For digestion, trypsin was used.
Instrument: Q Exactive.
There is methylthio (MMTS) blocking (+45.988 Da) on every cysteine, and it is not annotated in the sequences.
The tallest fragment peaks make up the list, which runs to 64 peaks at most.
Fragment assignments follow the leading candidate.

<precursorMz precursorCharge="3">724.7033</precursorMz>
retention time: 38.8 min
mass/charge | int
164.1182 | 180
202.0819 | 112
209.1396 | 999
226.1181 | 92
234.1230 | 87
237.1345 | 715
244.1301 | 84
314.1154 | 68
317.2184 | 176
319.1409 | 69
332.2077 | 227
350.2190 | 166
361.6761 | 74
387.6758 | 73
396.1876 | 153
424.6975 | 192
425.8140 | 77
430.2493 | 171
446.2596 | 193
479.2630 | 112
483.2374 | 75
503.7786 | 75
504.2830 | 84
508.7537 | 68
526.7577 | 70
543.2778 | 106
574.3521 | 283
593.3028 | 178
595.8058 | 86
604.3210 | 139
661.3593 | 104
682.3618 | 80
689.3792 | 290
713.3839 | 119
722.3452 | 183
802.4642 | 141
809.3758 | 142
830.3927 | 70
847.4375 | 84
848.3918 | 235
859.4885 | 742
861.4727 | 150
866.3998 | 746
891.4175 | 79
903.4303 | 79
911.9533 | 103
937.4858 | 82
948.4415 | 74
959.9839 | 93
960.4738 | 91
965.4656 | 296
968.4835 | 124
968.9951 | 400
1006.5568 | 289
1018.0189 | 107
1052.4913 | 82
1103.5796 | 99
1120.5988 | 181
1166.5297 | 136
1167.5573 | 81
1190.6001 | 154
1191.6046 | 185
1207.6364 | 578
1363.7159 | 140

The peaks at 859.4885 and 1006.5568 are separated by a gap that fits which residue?
For a gap of 147.0683, the match is phenylalanine (F), with residue mass 147.0684.

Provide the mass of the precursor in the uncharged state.
Applying (m/z − 1.00728) × 3 yields 2171.088 Da.

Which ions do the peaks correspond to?
317.2184 [y3 +GLK], 446.2596 [y4 +E], 574.3521 [y5 +K], 689.3792 [y6 +D], 802.4642 [y7 +L], 859.4885 [y8 +G], 430.2493 [y8++], 1006.5568 [y9 +F], 503.7786 [y9++], 1120.5988 [y10 +N], 1207.6364 [y11 +S], 604.3210 [y11++], 1363.7159 [y13 +GV], 682.3618 [y13++], 911.9533 [y17++], 968.4835 [y18++ +L], 1018.0189 [y19++ +V], 237.1345 [b2 +HV], 350.2190 [b3 +L], 479.2630 [b4 +E], 593.3028 [b5 +N], 722.3452 [b6 +E], 361.6761 [b6++], 809.3758 [b7 +S], 866.3998 [b8 +G], 965.4656 [b9 +V], 483.2374 [b9++], 1052.4913 [b10 +S], 526.7577 [b10++], 1166.5297 [b11 +N], 1103.5796 [y10-NH3], 1190.6001 [y11-NH3], 595.8058 [y11-NH3++], 903.4303 [y17-NH3++], 959.9839 [y18-NH3++], 332.2077 [b3-H2O], 396.1876 [b7-H2O++], 848.3918 [b8-H2O], 424.6975 [b8-H2O++], 948.4415 [b9-NH3], 209.1396 [a2], 202.0819 [SN internal], 244.1301 [DK internal], 319.1409 [NFG internal], 504.2830 [y9++ M+1], 1191.6046 [y11-NH3 M+1]

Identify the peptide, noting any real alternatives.
HVLENESGVSNFGLDKEGLK
Estimated confidence: 0.99

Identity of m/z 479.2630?
m/z 479.2630 represents b4, namely the first 4 residues (HVLE), charge 1+.